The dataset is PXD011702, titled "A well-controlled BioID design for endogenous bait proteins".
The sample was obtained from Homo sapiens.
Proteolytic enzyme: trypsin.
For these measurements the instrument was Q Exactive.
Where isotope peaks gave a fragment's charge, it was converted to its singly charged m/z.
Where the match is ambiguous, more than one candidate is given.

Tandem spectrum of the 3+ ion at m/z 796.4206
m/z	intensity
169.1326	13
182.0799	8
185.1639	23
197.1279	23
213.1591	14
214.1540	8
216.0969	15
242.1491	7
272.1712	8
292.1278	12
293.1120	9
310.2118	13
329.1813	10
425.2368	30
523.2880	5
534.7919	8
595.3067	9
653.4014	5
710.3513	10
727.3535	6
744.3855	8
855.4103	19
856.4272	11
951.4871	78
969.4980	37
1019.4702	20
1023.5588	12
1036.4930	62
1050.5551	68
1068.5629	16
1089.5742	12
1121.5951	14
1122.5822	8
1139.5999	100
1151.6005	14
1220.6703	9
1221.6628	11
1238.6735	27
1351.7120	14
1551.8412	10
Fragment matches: 182.08 -> y1 +Y, 1036.49 -> y9, 242.15 -> b2 +QI, 653.40 -> b6, 969.50 -> b10, 1068.56 -> b11 +V, 1139.60 -> b12 +A, 1238.67 -> b13 +V, 292.13 -> y2-H2O, 293.11 -> y2-NH3, 1019.47 -> y9-NH3, 523.29 -> b5-NH3, 951.49 -> b10-H2O, 1050.56 -> b11-H2O, 1121.60 -> b12-H2O, 1122.58 -> b12-NH3, 1220.67 -> b13-H2O, 214.15 -> a2, 169.13 -> PV-CO internal, 185.16 -> VL-CO internal, 197.13 -> PV internal, 213.16 -> VL internal, 216.10 -> TN internal, 310.21 -> VLP internal, 425.24 -> PVID internal
Best hit: QILGQLDGGSVAVLPVIDSTNQY
Assignment confidence: 90%
Error: +0.8 ppm
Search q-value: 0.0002
Source protein: Bifunctional ligase/repressor BirA (birA, P06709)
Location: 71-93
Protein's organism: Escherichia coli
Specificity: one end was not made by the enzyme